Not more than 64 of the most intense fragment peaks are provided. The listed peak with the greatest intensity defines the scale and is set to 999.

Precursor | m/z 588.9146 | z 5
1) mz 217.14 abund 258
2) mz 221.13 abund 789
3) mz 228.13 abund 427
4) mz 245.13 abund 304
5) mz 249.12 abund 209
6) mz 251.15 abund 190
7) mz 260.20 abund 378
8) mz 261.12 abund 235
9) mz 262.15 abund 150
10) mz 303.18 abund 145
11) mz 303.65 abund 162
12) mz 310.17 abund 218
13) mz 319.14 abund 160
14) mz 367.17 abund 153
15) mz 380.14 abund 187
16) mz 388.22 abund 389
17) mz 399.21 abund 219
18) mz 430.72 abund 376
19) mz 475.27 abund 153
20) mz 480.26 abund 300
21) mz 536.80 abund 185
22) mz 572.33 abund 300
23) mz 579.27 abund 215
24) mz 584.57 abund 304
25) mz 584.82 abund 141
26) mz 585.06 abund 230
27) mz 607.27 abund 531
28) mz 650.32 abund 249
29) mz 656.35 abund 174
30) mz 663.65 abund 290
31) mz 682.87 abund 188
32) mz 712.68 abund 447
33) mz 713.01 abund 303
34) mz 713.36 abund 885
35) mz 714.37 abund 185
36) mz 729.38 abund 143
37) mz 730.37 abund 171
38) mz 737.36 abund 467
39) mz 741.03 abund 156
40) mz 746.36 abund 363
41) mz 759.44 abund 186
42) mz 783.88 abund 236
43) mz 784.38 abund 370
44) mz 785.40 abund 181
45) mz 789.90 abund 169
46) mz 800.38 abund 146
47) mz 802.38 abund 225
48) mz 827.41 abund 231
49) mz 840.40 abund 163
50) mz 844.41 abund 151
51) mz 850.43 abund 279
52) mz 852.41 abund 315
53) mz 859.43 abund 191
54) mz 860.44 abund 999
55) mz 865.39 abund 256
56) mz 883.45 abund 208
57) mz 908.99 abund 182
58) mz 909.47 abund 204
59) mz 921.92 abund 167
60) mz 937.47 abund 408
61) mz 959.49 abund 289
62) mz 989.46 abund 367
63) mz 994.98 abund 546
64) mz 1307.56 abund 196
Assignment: TQHLQELFSKVPFNQALVFSNLHSR
Confidence: fairly high
Other contenders: none found
Modified residues: none
Theoretical neutral mass: 2939.5406 Da
Precursor error: -1.4 ppm
Matched intensity: 25%
Backbone bonds with an ion: 11 of 24
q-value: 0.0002
Precursor neutral mass: 2939.537 Da
Peak identities: 262.15 = y(2), 399.21 = y(3), 713.36 = y(6), 860.44 = y(7), 430.72 = y(7)++, 959.49 = y(8), 536.80 = y(9)++, 367.17 = b(3), 480.26 = b(4), 737.36 = b(6), 850.43 = b(7), 656.35 = b(11)++

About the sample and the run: The sample originates from Mus musculus. Conditions of this sample: strain: NRAS-mutated mouse melanoma cells; material: cultured melanoma cells; medium: HAM F-12 with 10% fetal bovine serum; extract: anti-ARAF immunoprecipitation, on-bead tryptic digest. The peptides come from proteins digested with trypsin. Tandem mass spectra were obtained on Q Exactive HF-X by means of HCD fragmentation.